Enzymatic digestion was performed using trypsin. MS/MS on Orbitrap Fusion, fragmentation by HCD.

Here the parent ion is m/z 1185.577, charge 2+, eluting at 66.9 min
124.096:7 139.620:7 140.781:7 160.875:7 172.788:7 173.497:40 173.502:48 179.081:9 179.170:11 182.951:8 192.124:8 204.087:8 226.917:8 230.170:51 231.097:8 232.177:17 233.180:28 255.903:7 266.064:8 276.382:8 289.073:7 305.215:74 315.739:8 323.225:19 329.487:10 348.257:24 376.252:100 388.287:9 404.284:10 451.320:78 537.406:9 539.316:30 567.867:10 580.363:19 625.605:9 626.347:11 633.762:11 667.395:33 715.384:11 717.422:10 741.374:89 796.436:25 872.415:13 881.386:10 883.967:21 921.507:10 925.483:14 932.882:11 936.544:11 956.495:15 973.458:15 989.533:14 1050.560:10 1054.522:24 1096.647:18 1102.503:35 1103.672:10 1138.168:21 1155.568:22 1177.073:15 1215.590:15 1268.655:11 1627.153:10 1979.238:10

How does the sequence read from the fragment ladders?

The precursor ion at m/z 1185.577 carries charge 2+, so its neutral mass is 2369.139 Da.

y ladder, read from the C-terminal end, beginning with water plus a proton (19.018):
y1 451.320: +432.302 = K(+304.21)
y2 580.363: +129.043 = E
y3 667.395: +87.032 = S
y4 796.436: +129.041 = E
y5 925.483: +129.047 = E
y6 1054.522: +129.039 = E
y7 1155.568: +101.046 = T
y8 1268.655: +113.087 = L/I
From the final y ion to the whole peptide (MH+): 1101.49 = residues not identified by this step

In the b series, reading runs from the N-terminus and begins at a proton (1.007):
b1 376.252: +375.245 = A with the terminal +304.21
b2 539.316: +163.064 = Y
b3 626.347: +87.031 = S
b4 741.374: +115.027 = D
b5 872.415: +131.041 = M
b6 973.458: +101.043 = T
b7 1102.503: +129.045 = E
b8 1215.590: +113.087 = L/I

(tmtpro)-AYSDMTELTEEESEK(tmtpro) matches; calculated mass 2369.144 Da. Note that the steps do not separate L from I.

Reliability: very strong
Peak identities: 376.252 -> b_1 | 741.374 -> b_4 | 451.320 -> y_1 | 305.215 -> cleaved tag | 1102.503 -> b_7 | 667.395 -> y_3 | 539.316 -> b_2 | 796.436 -> y_4 | 348.257 -> a_1 | 1054.522 -> y_6 | 1155.568 -> y_7 | 580.363 -> y_2 | 1177.073 -> precursor-17^2 | 973.458 -> b_6 | 1215.590 -> b_8 | 925.483 -> y_5 | 872.415 -> b_5 | 1268.655 -> y_8 | 626.347 -> b_3 | 231.097 -> int(TE)